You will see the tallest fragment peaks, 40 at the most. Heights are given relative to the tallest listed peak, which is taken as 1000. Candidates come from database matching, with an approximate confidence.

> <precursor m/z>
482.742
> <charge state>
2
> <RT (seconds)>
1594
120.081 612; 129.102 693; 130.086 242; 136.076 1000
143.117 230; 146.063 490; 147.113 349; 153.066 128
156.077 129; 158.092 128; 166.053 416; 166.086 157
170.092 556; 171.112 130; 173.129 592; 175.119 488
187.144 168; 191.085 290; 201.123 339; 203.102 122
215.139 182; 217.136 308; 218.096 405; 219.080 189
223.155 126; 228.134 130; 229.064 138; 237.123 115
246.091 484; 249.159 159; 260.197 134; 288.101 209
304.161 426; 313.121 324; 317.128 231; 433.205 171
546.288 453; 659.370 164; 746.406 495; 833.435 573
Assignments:
y1 175.119
y2 304.161
y3 433.205
y4 546.288
y5 659.370
y6 746.406
y7 833.435
b2 219.080
y1-NH3 158.092
b3-H2O 288.101
a2 191.085
Interpretation: MSSILEER (secure)
Chemical formula: C39H69N11O15S | Monoisotopic mass: 963.4695 Da | Bonds covered: 7 of 7 | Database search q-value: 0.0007 | Protein: ATP synthase F(1) complex subunit alpha, mitochondrial (Atp5f1a, Q03265) | Location: 51-58 | Organism: Mus musculus | Neutral mass: 963.469 Da

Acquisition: The sample was obtained from Mus musculus. Experimental condition: material: kidney mitochondrial membranes; genotype: Ndufs4 knockout (-/-); health: Leigh syndrome model; time: age 4-5 weeks. Proteins were digested with trypsin. For these measurements the instrument was Q Exactive HF and fragmentation was done by HCD.